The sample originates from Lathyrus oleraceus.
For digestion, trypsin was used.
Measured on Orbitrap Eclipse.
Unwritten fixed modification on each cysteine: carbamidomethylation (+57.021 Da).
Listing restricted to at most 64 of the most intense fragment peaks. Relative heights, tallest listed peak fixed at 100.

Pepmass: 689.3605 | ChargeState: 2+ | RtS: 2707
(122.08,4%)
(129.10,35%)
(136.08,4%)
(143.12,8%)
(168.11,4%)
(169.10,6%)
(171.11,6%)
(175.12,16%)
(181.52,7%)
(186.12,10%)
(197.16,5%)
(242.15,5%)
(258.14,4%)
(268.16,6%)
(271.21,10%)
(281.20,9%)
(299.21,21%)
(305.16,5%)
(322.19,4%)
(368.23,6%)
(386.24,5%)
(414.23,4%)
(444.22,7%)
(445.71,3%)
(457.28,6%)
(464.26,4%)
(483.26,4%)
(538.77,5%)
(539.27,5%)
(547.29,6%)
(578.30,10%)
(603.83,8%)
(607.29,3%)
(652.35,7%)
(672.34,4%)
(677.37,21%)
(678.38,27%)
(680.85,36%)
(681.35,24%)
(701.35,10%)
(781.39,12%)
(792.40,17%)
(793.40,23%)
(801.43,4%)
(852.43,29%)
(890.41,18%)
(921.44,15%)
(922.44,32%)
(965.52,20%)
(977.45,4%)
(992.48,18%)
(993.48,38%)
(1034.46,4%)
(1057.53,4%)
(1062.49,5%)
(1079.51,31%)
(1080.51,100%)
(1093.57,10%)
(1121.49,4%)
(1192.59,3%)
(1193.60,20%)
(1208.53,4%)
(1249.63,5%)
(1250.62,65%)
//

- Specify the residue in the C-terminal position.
  It is arginine (R).

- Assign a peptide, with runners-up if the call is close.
  KGISAEDVNAAFR
Confidence: very strong

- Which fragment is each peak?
  168.11 = b2-H2O, 169.10 = b2-NH3, 175.12 = y1, 186.12 = b2, 258.14 = int GIS, 271.21 = a3, 281.20 = b3-H2O, 299.21 = b3, 305.16 = y2-NH3, 322.19 = y2, 368.23 = b4-H2O, 386.24 = b4, 457.28 = b5, 464.26 = y4, 578.30 = y5, 677.37 = y6, 701.35 = b7, 792.40 = y7, 921.44 = y8, 992.48 = y9, 1062.49 = y10-NH3, 1079.51 = y10, 1192.59 = y11, 1249.63 = y12

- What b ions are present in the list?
  b2, b3, b4, b5 and b7.

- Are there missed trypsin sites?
  Missed cleavage count: 1; located after K1.

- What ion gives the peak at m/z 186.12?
  You are looking at b2 at m/z 186.12, which corresponds to the first 2 residues (KG), charge 1+.